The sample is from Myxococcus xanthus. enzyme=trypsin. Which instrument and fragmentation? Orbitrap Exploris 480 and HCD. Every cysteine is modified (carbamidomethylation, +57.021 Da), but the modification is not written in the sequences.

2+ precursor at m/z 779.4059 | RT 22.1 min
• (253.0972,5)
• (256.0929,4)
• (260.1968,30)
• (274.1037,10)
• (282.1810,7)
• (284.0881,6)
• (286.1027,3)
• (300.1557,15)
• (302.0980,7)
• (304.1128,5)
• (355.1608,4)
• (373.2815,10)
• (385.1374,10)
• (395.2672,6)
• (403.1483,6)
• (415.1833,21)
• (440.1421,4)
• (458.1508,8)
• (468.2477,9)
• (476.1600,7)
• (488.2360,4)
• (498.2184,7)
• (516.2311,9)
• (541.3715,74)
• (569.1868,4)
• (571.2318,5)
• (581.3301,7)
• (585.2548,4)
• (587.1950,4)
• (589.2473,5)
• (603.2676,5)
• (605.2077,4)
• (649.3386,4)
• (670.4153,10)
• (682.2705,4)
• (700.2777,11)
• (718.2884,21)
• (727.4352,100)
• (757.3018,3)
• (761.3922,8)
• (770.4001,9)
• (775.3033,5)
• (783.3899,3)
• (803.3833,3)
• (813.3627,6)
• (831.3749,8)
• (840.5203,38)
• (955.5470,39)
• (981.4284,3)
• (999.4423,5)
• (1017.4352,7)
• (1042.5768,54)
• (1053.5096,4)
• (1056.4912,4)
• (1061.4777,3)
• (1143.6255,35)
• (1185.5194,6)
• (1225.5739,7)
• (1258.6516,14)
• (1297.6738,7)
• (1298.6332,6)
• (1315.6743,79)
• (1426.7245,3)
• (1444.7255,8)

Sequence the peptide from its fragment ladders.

Converting the precursor at m/z 779.4059 (2+) to neutral mass gives 1556.797 Da.

y series from the C-terminal end, starting value H2O + H+ (19.018):
y2 260.1968: +241.1790 = a gap consistent with K + L/I
y3 373.2815: +113.0847 = L/I
y5 541.3715: +168.0900 = a gap consistent with A + P
y6 670.4153: +129.0438 = E
y7 727.4352: +57.0199 = G
y8 840.5203: +113.0851 = L/I
y9 955.5470: +115.0267 = D
y10 1042.5768: +87.0298 = S
y11 1143.6255: +101.0487 = T
y12 1258.6516: +115.0261 = D
y13 1315.6743: +57.0227 = G
y14 1444.7255: +129.0512 = E
The gap from the last y ion to the whole peptide (MH+) is 113.08, which corresponds to L/I

Start at 1.007 (a proton) and follow the b series from the N-terminus:
b? 300.1557: +299.1484 = a gap consistent with L/I + W
b? 415.1833: +115.0276 = D
b? 516.2311: +101.0478 = T
b? 603.2676: +87.0365 = S
b? 718.2884: +115.0208 = D
b? 831.3749: +113.0865 = L/I
b? 1017.4352: +186.0603 = a gap consistent with W, or A + D, or E + G
b? 1185.5194: +168.0842 = a gap consistent with A + P
Final b -> MH+ less water: 354.27 = unidentified residues

What the steps support is LEGDTSDLGE[gap 168.0842]L[gap 241.1790]; they leave the rest open. Leu and Ile weigh the same, so both are written L.

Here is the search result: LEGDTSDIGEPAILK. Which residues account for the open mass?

Gap 168.0842 -> PA (168.090)
Gap 241.1790 -> LK (241.179)
The whole peptide comes to 1556.793 Da, against 1556.797 measured.

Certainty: 99%
Annotation: int GDT-H2O (256.0929), y2 (260.1968), int GDT (274.1037), int PAI (282.1810), int EGD-H2O (284.0881), int DTS-H2O (286.1027), b3 (300.1557), int EGD (302.0980), int DTS (304.1128), int GEPA (355.1608), y3 (373.2815), int PAIL (395.2672), int EGDT (403.1483), b4 (415.1833), a5 (488.2360), b5-H2O (498.2184), b5 (516.2311), y5 (541.3715), b6-H2O (585.2548), b6 (603.2676), y13-H2O²⁺ (649.3386), y6 (670.4153), b7-H2O (700.2777), b7 (718.2884), y7 (727.4352), p-H2O²⁺ (770.4001), a8 (803.3833), b8-H2O (813.3627), b8 (831.3749), y8 (840.5203), y9 (955.5470), b10 (1017.4352), y10 (1042.5768), y11 (1143.6255), b12 (1185.5194), y12 (1258.6516), y13-H2O (1297.6738), y13 (1315.6743), y14 (1444.7255)